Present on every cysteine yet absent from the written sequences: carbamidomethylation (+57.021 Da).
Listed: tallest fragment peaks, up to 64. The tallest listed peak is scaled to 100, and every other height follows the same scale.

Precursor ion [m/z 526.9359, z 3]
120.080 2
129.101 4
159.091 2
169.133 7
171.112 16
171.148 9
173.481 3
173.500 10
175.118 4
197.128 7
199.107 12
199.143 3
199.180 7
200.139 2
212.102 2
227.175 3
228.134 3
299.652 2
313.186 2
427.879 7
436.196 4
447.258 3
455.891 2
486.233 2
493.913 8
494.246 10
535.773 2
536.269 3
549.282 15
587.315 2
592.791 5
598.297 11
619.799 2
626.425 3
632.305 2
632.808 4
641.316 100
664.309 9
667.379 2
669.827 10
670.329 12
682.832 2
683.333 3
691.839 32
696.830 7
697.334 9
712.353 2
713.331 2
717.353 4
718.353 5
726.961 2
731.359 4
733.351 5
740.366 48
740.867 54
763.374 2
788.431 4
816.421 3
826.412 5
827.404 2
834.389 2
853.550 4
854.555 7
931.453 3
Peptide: unassigned
Observed mass: 1577.786 Da

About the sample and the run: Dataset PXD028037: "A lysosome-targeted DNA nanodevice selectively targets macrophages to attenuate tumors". Source species: Mus musculus. The protease here was trypsin. Setup: Orbitrap Fusion Lumos, HCD.